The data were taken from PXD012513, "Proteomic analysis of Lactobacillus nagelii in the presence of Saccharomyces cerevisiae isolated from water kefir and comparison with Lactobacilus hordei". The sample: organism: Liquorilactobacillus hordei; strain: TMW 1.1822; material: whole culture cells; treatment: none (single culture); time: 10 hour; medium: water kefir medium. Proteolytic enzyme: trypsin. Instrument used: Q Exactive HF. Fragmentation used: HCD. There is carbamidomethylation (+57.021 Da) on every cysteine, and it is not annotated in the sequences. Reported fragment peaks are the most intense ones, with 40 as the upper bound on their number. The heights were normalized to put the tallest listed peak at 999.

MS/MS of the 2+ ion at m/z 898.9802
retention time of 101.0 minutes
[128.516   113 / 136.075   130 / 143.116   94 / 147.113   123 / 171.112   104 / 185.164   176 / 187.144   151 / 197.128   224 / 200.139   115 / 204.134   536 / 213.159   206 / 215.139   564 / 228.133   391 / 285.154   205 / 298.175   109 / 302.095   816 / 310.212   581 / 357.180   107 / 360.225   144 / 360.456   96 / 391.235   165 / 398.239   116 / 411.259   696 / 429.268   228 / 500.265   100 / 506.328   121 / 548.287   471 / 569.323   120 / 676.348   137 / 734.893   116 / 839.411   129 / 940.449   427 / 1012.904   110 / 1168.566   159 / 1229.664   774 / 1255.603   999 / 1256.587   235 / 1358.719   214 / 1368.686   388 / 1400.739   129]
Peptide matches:
1. LTLTISDLTYQGMGVGK: 0.99
Elemental formula: C79H133N19O26S; Calculated mass: 1795.9390 Da; Intensity explained: 56%; Source protein: 23S rRNA (Uracil-5-)-methyltransferase RumA (BSQ49_01930, A0A3Q8CC92); Residues: 12-28
Annotated peaks:
* 136.075 = imm. Y
* 147.113 = y1
* 187.144 = a2
* 197.128 = b2-H2O
* 204.134 = y2
* 215.139 = b2
* 310.212 = b3-H2O
* 360.225 = y4
* 411.259 = b4-H2O
* 429.268 = b4
* 548.287 = y6
* 676.348 = y7
* 839.411 = y8
* 940.449 = y9
* 1168.566 = y11
* 1255.603 = y12
* 1368.686 = y13